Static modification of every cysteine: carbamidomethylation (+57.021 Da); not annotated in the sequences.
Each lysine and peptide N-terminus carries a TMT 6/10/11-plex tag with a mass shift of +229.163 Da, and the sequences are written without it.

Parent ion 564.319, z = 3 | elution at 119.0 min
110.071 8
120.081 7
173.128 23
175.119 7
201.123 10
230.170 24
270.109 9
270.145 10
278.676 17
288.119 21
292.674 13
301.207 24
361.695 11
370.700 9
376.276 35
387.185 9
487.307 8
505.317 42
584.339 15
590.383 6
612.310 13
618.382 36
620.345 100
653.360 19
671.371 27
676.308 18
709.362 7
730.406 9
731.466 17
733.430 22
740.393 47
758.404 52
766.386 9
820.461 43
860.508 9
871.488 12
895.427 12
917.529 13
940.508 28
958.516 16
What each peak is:
ion	m/z
int SL-28	173.128
int SL	201.123
intact tag	230.170
b1	301.207
y1	376.276
y2-18	487.307
y2	505.317
b3	584.339
y3	620.345
b4-18	653.360
b4	671.371
a5	730.406
y4	733.430
b5-18	740.393
b5	758.404
y5	820.461
b6	871.488
b7-18	940.508
b7	958.516
Ranking:
1) APWSSLSIDEK | high, 99%
Chemical formula: C71[13C]8H125N15[15N]2O23; Explained intensity: 68%; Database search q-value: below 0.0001; Protein's organism: Felis catus; Precursor neutral mass: 1689.935 Da; Order not fixed by the main ion series: P2-W3

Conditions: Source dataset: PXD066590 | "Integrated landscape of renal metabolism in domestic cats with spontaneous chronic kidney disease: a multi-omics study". Sample source (organism): Felis catus. Sample details: material: kidney medulla. Enzyme used for proteolysis: trypsin. Acquisition instrument: Orbitrap Fusion Lumos.